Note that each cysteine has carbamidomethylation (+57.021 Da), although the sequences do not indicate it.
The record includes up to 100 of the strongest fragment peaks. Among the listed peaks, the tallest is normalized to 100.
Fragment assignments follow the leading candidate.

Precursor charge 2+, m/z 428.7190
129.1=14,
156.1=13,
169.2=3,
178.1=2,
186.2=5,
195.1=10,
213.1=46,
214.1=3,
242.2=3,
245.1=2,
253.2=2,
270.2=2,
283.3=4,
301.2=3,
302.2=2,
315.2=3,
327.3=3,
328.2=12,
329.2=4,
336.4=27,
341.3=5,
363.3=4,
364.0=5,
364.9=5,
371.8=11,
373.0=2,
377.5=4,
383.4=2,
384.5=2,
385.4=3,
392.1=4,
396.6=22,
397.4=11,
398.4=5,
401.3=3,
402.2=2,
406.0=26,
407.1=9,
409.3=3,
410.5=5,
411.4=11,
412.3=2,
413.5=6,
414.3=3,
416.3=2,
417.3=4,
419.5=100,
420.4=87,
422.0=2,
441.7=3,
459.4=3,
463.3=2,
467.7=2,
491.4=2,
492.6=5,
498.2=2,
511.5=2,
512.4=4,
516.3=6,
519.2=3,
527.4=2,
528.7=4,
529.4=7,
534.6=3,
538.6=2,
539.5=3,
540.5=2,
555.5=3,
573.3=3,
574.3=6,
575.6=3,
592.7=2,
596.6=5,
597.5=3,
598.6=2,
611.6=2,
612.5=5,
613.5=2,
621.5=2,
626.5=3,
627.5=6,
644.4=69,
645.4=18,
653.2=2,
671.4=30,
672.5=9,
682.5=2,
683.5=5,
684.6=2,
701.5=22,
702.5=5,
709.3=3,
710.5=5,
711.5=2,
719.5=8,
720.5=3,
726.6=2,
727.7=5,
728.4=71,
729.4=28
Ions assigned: 156.1 [y1] | 213.1 [y2] | 328.2 [y3] | 574.3 [y5] | 671.4 [y6] | 336.4 [y6^2] | 728.4 [y7] | 186.2 [b2] | 283.3 [b3] | 529.4 [b5] | 644.4 [b6] | 701.5 [b7] | 195.1 [y2-H2O] | 169.2 [b2-NH3] | 512.4 [b5-NH3] | 419.5 [prec-H2O^2] | 645.4 [b6 isotope] | 672.5 [y6 isotope] | 702.5 [b7 isotope] | 729.4 [y7 isotope]
Possible peptides:
- KGPFVDGH (99%)
Modifications: none
Elemental formula: C39H57N11O11
Precursor mass error: -0.5 ppm
Share of listed intensity explained: 54%
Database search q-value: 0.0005
Source protein: Small ribosomal subunit protein uS19 (rpsS, P21476)
Residues: 7-14
Precursor neutral mass: 855.423 Da
Cleavage: one end was not made by the enzyme
Residues the ladder does not order: F4-V5

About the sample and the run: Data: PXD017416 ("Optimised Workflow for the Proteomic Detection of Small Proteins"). The sample comes from Bacillus subtilis subsp. subtilis str. 168. Sample details: strain: 168 trp+; material: cells (intracellular proteins); extract: Lys-C digest; method: LTQ Orbitrap Elite, CID. Peptide fragmentation: CID. Low-resolution MS/MS; allow 0.5 m/z on fragment masses.